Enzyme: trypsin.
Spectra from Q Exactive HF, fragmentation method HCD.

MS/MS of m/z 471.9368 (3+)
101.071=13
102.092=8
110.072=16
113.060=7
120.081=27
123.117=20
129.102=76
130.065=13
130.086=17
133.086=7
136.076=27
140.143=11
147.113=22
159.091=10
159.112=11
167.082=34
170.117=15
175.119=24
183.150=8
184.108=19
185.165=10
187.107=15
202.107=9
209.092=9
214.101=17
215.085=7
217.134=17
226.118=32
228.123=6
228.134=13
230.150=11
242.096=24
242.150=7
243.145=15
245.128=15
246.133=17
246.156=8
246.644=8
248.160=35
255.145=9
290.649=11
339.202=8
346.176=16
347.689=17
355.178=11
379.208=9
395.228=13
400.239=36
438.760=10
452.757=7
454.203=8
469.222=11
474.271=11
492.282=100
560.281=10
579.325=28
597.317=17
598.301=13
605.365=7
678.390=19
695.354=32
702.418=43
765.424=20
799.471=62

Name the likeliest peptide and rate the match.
{"QMLNKPPLPFTK": 0.99}

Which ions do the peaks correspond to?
[(492.28, "y4"), (129.10, "y1-H2O"), (799.47, "y7"), (702.42, "y6"), (400.24, "y7++"), (248.16, "y2"), (695.35, "b6-NH3"), (120.08, "F immonium"), (242.10, "b2-H2O"), (147.11, "y1"), (347.69, "b6-H2O++"), (217.13, "internal-PF-CO"), (597.32, "b5-H2O"), (130.09, "y1-NH3"), (346.18, "internal-PFT"), (245.13, "internal-PF"), (243.15, "internal-NK"), (395.23, "y3"), (228.13, "internal-LN"), (101.07, "a1"), (598.30, "b5-NH3"), (355.18, "b3-H2O"), (469.22, "b4-H2O"), (230.15, "y2-H2O"), (474.27, "y4-H2O"), (246.64, "y4++"), (452.76, "b8-H2O++"), (605.37, "y5")]